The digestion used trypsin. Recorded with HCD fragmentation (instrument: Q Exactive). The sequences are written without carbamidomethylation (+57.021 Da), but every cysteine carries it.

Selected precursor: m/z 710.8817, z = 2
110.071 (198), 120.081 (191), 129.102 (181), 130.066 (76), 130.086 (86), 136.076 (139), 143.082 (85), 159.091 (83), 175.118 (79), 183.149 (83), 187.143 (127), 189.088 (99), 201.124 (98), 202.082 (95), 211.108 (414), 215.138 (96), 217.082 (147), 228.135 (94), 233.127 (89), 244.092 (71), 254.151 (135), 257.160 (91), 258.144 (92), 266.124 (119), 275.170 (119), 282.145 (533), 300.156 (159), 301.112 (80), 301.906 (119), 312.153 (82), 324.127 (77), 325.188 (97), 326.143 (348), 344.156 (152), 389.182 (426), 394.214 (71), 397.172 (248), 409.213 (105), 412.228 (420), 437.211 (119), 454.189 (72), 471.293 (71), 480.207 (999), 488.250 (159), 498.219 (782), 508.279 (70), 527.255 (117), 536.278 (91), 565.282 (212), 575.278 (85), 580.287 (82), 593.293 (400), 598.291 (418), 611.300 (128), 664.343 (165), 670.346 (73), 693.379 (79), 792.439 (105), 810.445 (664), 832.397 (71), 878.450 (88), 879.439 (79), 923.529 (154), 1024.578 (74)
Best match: LN(-nh3)ADTLVIADHQK
Probability: 40%
Labelled peaks: 275.170 (y2+), 412.228 (y3+), 527.255 (y4+), 598.291 (y5+), 810.445 (y7+), 923.529 (y8+), 1024.578 (y9+), 211.108 (b2+), 282.145 (b3+), 397.172 (b4+), 498.219 (b5+), 611.300 (b6+), 129.102 (y1-H2O+), 130.086 (y1-NH3+), 257.160 (y2-H2O+), 258.144 (y2-NH3+), 580.287 (y5-H2O+), 792.439 (y7-H2O+), 480.207 (b5-H2O+), 593.293 (b6-H2O+), 565.282 (b11-NH3++), 254.151 (a3+), 187.143 (internal-TL-CO), 189.088 (internal-DT-CO), 215.138 (internal-TL), 217.082 (internal-DT), 266.124 (internal-HQ), 300.156 (internal-IAD), 324.127 (internal-ADH), 437.211 (internal-IADH), 110.071 (imm. H)